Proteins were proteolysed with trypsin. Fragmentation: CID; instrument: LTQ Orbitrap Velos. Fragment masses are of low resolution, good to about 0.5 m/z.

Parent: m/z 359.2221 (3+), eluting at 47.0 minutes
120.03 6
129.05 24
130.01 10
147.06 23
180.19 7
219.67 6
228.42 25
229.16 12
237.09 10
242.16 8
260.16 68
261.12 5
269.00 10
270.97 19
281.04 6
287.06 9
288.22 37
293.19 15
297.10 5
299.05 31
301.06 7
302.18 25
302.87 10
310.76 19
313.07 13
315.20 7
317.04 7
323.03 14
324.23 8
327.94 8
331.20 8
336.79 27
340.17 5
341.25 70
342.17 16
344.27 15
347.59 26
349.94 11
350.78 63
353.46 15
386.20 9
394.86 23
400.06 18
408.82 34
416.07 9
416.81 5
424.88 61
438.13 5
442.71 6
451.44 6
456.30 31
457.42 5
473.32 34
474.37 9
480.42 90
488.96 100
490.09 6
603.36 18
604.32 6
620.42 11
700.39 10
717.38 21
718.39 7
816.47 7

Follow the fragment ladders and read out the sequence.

The neutral mass of the precursor (m/z 359.2221, 3+) is 1074.644 Da.

y series, C-terminal end first, starting from the mass of water plus a proton (19.018):
y1 147.06: +128.04 = K/Q
y2 260.16: +113.10 = L/I
y4 473.32: +213.16 = possibly G + R, or N + V
y5 620.42: +147.10 = F
The last y ion falls 455.23 short of MH+, which corresponds to a stretch of undetermined residues

Reading from the N-terminal end, the b series starts at a proton (1.007):
b ion 341.25: +340.24 = a stretch of undetermined residues
b ion 456.30: +115.05 = D
b ion 603.36: +147.06 = F
b ion 717.38: +114.02 = N
b ion 816.47: +99.09 = V
Step from the final b ion to the whole peptide (MH+ - H2O): 241.17 = possibly K/Q + L/I

That gives <340.24>DFNVL(K/Q); these steps do not settle the rest. Read L as L or I.

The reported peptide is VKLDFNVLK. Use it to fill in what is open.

VKL weighs 340.247, for the gap of 340.24.
Whole peptide: calculated 1074.644 Da, measured 1074.644.

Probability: 99%
Peak labels: 488.96 = y8++; 341.25 = b3; 260.16 = y2; 424.88 = y7++; 473.32 = y4; 408.82 = b7++; 456.30 = b4; 302.18 = b5++; 147.06 = y1; 717.38 = b6; 310.76 = y5++; 603.36 = b5; 293.19 = b5-H2O++; 353.46 = precursor-H2O+++; 620.42 = y5; 237.09 = y4++; 700.39 = b6-NH3; 474.37 = y4 M+1; 242.16 = y2-H2O; 816.47 = b7; 180.19 = y3++; 219.67 = b4-H2O++; 604.32 = b5 M+1; 120.03 = imm. F; 457.42 = b4 M+1